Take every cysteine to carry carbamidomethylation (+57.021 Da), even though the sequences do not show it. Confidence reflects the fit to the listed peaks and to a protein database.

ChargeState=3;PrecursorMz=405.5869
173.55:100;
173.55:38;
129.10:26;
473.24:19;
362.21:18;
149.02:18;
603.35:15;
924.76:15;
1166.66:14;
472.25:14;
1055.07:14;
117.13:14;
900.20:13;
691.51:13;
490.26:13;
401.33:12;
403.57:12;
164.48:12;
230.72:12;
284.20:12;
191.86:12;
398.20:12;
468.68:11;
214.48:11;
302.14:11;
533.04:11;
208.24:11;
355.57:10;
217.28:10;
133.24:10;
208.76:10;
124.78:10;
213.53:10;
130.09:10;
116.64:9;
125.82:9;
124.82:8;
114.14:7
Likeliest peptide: KKLEIIQSQK
Probability: 90%
Runners-up: none
PTMs: none | Chemical formula: C54H99N15O16 | Theoretical neutral mass: 1213.7394 Da | Error: -0.5 ppm | Matched intensity: 20% | Protein: Tyrosine-protein phosphatase non-receptor type 6 (Ptpn6, P29351) | Residues: 521-530 | Organism: Mus musculus
Annotated peaks: 129.10 b2 2+, 473.24 y4-NH3, 362.21 y3, 603.35 y5, 472.25 y4-H2O, 490.26 y4, 130.09 y1-NH3

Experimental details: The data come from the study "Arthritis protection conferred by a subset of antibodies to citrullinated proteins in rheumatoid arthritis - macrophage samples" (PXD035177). organism=Mus musculus. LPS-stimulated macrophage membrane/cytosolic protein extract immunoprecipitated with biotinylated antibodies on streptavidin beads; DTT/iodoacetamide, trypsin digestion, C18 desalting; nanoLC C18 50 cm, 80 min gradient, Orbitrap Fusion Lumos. Recorded for this sample: material: macrophage protein extract; treatment: LPS stimulation overnight; dose: 500 ng/ml LPS; extract: immunoprecipitation with biotinylated monoclonal antibody. Enzyme used for proteolysis: trypsin. Spectra were acquired by HCD fragmentation; the instrument was Orbitrap Fusion Lumos.